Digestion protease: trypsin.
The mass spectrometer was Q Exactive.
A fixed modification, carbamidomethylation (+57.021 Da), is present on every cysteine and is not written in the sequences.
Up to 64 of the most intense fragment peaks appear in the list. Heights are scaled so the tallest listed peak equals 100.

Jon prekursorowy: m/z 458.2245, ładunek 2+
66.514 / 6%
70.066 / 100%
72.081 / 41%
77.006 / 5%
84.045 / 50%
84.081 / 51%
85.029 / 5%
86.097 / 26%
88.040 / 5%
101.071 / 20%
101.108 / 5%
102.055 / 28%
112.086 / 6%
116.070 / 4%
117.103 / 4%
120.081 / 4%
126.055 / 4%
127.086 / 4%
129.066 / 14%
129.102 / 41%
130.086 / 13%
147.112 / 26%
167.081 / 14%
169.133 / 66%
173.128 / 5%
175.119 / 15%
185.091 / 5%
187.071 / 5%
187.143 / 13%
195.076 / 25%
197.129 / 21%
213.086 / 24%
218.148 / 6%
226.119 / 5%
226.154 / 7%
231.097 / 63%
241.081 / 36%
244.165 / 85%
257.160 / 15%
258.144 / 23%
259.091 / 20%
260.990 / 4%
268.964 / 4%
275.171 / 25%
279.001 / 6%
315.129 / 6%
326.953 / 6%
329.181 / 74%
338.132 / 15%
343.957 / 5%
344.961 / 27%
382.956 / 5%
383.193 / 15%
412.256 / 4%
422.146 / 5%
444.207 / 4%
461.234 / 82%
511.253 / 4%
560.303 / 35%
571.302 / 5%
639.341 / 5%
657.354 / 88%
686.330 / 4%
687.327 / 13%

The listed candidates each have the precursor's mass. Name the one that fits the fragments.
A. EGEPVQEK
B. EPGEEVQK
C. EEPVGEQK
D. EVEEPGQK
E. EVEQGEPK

Result: C, EEPVGEQK. How many b and y ions match? 2 for A, 2 for B, 7 for C, 3 for D and 3 for E.

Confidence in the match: secure
Fragment assignments: P immonium = 70.07, V immonium = 72.08, E-H2O immonium = 84.05, K-NH3 immonium = 84.08, Q immonium = 101.07, K immonium = 101.11, a(1) = 102.06, y(1)-H2O = 129.10, y(1)-NH3 = 130.09, y(1) = 147.11, internal PV-CO = 169.13, internal GE = 187.07, internal PV = 197.13, a(2) = 231.10, b(2)-H2O = 241.08, y(2)-H2O = 257.16, y(2)-NH3 = 258.14, b(2) = 259.09, y(2) = 275.17, internal GEQ = 315.13, y(6) 2+ = 329.18, b(3)-H2O = 338.13, internal EPVG = 383.19, y(4)-NH3 = 444.21, y(4) = 461.23, internal PVGEQ = 511.25, y(5) = 560.30, y(6)-H2O = 639.34, y(6) = 657.35